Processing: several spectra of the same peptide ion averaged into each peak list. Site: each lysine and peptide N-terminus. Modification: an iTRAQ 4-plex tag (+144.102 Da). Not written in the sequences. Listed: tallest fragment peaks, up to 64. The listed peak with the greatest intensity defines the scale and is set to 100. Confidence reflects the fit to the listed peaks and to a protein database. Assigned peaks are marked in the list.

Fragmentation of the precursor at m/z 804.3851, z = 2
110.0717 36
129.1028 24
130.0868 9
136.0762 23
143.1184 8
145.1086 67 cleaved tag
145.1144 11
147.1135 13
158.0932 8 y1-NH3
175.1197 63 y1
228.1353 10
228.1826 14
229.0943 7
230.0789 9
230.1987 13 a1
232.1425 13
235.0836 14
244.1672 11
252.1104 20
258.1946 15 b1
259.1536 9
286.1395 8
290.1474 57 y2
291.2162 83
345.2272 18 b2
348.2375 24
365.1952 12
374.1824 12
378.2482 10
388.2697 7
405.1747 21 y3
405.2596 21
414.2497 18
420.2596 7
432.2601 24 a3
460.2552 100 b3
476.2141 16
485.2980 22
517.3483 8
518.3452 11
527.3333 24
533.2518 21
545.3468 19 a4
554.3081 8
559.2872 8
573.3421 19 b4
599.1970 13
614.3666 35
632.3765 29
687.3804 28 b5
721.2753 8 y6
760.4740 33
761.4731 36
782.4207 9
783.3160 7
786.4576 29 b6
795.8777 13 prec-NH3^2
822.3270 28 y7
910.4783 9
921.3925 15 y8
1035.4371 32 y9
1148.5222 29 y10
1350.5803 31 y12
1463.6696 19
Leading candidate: ISDINVTSNDDDR
Match probability: 0.99
Formula: C61[13C]3H106N19[15N]O28
Theoretical neutral mass: 1606.7556 Da
Intensity explained: 46%
Cleavages seen: 10 of 12
Order not fixed by the main ion series: S8-D10

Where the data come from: Species: Plasmodium falciparum. The fragmentation method was HCD.